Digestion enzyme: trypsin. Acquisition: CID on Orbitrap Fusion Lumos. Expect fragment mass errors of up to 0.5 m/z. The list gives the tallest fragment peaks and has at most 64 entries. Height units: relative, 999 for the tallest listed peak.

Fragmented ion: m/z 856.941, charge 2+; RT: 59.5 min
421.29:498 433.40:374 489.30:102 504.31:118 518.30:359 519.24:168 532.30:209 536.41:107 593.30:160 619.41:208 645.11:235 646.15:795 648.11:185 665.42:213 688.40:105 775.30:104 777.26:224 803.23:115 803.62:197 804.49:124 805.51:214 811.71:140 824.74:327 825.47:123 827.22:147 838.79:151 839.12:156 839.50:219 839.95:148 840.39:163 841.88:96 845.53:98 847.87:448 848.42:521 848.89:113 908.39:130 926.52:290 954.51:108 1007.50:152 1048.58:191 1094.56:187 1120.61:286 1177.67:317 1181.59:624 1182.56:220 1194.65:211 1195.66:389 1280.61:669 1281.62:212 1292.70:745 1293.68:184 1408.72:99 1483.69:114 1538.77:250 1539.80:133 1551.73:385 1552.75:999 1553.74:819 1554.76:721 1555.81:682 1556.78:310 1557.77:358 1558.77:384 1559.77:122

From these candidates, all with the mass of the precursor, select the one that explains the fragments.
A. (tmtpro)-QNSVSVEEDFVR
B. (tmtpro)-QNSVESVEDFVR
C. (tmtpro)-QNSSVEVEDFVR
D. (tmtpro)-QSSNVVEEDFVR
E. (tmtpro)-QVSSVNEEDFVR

E
Series b and y, matched ions: 9 for A, 9 for B, 9 for C, 9 for D and 17 for E.

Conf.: very strong
Ion assignments: y3 at 421.29, y4 at 536.41, y5 at 665.42, y7 at 908.39, y8 at 1007.50, y9 at 1094.56, y10 at 1181.59, y11 at 1280.61, b1 at 433.40, b2 at 532.30, b3 at 619.41, b5 at 805.51, b7 at 1048.58, b8 at 1177.67, b9 at 1292.70, b11 at 1538.77, y4-18 at 518.30, b4-18 at 688.40, a2 or y8^2 at 504.31, parent-18^2 at 848.42, y4-18+i at 519.24, y10+i at 1182.56, y11+i at 1281.62, b9+i at 1293.68, b11+i at 1539.80